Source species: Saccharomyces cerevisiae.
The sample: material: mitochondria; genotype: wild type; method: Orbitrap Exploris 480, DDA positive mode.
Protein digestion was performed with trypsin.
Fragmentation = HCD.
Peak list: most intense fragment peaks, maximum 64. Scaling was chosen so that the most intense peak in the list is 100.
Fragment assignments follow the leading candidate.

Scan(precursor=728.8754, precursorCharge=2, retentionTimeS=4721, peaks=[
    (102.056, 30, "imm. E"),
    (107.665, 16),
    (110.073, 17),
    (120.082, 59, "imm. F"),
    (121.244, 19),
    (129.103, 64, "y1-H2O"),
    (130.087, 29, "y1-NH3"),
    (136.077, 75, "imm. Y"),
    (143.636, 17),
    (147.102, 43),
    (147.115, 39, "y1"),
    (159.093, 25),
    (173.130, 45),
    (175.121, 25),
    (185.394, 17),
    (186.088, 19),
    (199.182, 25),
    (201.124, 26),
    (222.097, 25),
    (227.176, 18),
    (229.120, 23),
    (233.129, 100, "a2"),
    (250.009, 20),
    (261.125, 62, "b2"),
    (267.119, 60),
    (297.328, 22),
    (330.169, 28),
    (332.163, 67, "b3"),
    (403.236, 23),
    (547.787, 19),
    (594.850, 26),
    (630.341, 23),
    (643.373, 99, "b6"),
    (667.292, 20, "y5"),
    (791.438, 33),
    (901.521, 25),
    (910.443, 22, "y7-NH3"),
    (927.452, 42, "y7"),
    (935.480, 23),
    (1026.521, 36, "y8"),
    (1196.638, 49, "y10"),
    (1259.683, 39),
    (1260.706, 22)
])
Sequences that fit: {"PYAVVLFDEFEK": "99%"}
PTMs: none
Chemical formula: C71H101N13O20
Theoretical neutral mass: 1455.7286 Da
Protein: Heat shock protein 78, mitochondrial (HSP78, P33416)
Species: Saccharomyces cerevisiae
Measured neutral mass: 1455.736 Da
Residues whose order the peaks leave open: P1-Y2, D8-E11